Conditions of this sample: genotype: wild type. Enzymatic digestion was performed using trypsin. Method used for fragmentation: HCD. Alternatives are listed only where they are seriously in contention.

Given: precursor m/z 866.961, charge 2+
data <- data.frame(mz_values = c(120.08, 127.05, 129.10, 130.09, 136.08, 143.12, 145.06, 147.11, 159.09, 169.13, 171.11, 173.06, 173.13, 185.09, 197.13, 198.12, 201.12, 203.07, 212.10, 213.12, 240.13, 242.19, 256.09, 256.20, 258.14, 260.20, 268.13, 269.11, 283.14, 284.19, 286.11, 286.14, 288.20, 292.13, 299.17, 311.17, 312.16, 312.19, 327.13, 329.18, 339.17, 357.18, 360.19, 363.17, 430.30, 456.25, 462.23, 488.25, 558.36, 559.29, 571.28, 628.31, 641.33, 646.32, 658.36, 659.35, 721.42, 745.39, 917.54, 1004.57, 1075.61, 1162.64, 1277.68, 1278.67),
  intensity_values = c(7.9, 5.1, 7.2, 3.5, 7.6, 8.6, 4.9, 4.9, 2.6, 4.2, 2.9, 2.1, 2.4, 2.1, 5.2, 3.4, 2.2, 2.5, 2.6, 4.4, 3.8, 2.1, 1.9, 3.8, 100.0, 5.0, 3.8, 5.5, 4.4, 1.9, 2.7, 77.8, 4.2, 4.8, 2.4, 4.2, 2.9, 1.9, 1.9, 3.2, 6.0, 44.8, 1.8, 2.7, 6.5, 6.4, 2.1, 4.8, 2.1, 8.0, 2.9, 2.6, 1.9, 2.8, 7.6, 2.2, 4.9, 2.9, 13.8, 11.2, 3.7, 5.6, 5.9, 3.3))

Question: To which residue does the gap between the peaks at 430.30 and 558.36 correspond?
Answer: A gap of 128.06 fits glutamine (Q), residue mass 128.06.

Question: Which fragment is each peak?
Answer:
129.10 → y1-18
130.09 → y1-17
136.08 → Y immonium
143.12 → internal-AV-28
145.06 → a1
147.11 → y1
169.13 → internal-PV-28
171.11 → internal-AV
173.06 → b1
185.09 → internal-SP
197.13 → internal-PV
203.07 → internal-DS
242.19 → y2-18
258.14 → a2
260.20 → y2
268.13 → b2-18
284.19 → internal-LAV
286.14 → b2
292.13 → internal-YQ
299.17 → internal-QAV
329.18 → a3
339.17 → b3-18
357.18 → b3
360.19 → internal-PVY
363.17 → internal-YQA
430.30 → y4
456.25 → b4
462.23 → internal-VYQA
488.25 → internal-PVYQ
558.36 → y5
559.29 → internal-PVYQA
571.28 → b5
658.36 → internal-PVYQAV
721.42 → y6
917.54 → y8
1004.57 → y9
1075.61 → y10
1162.64 → y11
1277.68 → y12

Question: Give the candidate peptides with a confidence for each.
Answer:
1) [Carbamidomethyl]-DLAVDSASPVYQAVIK: 0.85

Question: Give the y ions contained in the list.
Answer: y1, y2, y4, y5, y6, y8, y9, y10, y11 and y12.

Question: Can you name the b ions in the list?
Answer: b1, b2, b3, b4 and b5.

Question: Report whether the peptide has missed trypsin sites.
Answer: None present.